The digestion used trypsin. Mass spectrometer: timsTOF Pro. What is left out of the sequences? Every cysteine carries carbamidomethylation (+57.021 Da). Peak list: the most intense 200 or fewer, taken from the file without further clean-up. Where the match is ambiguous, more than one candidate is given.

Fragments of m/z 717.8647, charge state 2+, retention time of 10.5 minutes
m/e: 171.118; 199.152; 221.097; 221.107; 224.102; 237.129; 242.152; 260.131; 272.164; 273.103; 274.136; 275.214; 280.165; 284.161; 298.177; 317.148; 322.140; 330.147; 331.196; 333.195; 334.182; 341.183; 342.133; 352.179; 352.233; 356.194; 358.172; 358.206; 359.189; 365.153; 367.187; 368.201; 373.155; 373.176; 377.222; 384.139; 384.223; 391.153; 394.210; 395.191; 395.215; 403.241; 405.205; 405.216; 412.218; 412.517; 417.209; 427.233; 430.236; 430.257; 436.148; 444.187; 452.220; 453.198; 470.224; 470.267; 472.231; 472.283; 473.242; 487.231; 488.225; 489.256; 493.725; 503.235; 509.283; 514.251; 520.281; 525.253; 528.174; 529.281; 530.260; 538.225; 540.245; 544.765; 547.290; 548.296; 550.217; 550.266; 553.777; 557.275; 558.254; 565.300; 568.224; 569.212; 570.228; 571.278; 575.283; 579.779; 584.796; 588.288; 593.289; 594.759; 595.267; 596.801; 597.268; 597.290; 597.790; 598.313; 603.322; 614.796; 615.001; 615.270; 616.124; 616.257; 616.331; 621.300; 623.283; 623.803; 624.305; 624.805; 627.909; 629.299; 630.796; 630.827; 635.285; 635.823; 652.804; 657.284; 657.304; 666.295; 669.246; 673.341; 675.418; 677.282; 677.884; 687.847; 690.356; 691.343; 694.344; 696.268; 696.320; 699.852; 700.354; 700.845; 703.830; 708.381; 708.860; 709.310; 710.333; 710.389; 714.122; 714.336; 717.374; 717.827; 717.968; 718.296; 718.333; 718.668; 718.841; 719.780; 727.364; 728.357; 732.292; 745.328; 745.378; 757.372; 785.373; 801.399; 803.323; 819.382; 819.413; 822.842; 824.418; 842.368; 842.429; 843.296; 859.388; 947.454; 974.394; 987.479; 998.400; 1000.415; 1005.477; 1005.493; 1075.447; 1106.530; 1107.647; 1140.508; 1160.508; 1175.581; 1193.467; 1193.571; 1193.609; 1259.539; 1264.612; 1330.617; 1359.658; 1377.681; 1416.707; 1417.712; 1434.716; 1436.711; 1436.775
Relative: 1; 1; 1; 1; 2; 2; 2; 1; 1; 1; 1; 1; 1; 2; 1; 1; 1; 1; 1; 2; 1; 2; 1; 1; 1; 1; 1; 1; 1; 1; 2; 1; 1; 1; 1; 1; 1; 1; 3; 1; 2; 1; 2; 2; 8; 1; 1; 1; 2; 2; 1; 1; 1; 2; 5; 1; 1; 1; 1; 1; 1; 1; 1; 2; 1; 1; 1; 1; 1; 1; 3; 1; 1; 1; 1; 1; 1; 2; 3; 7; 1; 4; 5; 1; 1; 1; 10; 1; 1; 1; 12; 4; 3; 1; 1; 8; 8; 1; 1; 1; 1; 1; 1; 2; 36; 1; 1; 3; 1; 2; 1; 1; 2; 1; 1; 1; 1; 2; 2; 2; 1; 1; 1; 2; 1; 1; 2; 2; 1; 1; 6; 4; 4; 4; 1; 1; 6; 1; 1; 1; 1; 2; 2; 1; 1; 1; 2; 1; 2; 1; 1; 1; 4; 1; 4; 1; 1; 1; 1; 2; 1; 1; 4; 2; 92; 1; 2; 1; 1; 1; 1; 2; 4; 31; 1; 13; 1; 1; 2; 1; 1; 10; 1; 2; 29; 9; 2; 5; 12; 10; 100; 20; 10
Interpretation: GLASTYPEPEDKK (99%)
PTMs: none; Elemental formula: C63H99N15O23; Theoretical neutral mass: 1433.7038 Da; Mass error: +7.7 ppm; Bond coverage: 9 of 12; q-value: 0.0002; Order not fixed by the main ion series: P9-D11
What each peak is:
242.152  b3
272.164  int(LAS)
275.214  y2
342.133  int(PED)
373.176  int(EDK)
412.218  b5-H2O
430.236  b5
453.198  int(PEPE)
470.224  int(PEDK)
544.765  y9-H2O^2+
553.777  y9^2+
565.300  a6
568.224  int(PEPED)
575.283  b6-H2O
588.288  y10-H2O^2+
593.289  b6
597.290  y10^2+
597.790  y10^2+ isotope
598.313  y5-H2O
616.331  y5
623.803  y11-H2O^2+
624.305  y11-H2O^2+ isotope
690.356  b7
696.320  int(PEPEDK)
708.860  precursor-H2O^2+
727.364  y6-H2O
728.357  y6-NH3
745.378  y6
819.382  b8
824.418  y7-H2O
842.429  y7
987.479  y8-H2O
1005.493  y8
1106.530  y9
1160.508  b11
1175.581  y10-H2O
1193.571  y10
1264.612  y11
1359.658  y12-H2O
1377.681  y12
1434.716  precursor